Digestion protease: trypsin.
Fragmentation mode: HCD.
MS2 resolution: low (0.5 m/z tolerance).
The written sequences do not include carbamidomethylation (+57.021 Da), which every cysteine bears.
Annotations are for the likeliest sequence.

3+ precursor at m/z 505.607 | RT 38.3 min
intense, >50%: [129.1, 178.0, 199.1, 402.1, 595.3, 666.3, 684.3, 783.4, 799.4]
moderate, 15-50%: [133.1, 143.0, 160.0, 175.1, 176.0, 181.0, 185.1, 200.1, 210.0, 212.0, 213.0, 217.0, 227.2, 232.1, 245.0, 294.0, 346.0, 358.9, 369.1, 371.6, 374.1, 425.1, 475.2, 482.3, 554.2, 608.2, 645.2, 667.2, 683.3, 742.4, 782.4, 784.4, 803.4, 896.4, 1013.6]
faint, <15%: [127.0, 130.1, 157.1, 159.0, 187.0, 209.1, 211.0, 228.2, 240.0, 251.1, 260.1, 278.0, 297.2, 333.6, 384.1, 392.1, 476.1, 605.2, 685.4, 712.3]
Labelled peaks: 175.1 -> y1, 232.1 -> y2, 369.1 -> y3, 185.1 -> y3 2+, 482.3 -> y4, 595.3 -> y5, 666.3 -> y6, 333.6 -> y6 2+, 803.4 -> y7, 402.1 -> y7 2+, 1013.6 -> y9, 245.0 -> b2, 374.1 -> b3, 712.3 -> b6, 425.1 -> b7 2+, 217.0 -> a2, 346.0 -> a3, 667.2 -> y6 isotope
Assignment: DEEKPLHALLHGR [almost certain, 99%]
Theoretical neutral mass: 1513.8001 Da
Explained intensity: 34%
Backbone bonds with an ion: 10 of 12
Stretches of unproven order: D1-E2, P5-L6